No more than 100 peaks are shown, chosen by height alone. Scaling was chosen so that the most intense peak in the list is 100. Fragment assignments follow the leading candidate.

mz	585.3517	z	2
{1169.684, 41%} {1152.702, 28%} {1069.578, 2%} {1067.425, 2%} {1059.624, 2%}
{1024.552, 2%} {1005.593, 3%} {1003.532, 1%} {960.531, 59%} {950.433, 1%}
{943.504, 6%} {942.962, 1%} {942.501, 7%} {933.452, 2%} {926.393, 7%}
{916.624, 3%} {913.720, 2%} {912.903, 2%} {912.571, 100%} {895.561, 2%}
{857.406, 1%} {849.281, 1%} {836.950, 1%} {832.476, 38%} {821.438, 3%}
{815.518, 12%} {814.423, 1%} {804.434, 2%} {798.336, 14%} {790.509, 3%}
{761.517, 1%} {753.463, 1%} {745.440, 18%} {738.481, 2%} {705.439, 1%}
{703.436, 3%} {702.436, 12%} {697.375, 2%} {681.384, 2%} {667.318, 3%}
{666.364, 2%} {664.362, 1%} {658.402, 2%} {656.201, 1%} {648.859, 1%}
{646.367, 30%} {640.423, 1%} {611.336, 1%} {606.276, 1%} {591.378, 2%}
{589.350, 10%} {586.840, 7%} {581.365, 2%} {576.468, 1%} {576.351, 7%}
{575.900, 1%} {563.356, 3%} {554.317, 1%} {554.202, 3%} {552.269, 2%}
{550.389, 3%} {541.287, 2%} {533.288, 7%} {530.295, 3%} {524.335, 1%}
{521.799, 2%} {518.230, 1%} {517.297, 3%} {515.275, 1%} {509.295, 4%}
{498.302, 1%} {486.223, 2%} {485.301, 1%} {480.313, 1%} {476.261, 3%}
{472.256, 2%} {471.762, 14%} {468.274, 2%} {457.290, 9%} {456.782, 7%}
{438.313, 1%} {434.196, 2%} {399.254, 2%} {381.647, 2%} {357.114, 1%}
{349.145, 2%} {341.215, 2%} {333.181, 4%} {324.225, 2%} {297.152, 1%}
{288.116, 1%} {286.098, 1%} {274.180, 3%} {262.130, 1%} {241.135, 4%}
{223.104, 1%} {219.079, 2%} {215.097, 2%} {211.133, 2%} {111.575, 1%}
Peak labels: none
Top candidate: unknown
Precursor neutral mass: 1168.689 Da

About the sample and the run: Sample: Periconia digitata. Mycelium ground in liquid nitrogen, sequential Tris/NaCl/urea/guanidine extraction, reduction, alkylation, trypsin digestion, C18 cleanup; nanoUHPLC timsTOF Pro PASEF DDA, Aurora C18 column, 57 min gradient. Sample conditions: strain: Y3 (CNCM I-4278); material: mycelium. The proteins had been digested by trypsin. Instrument = timsTOF Pro.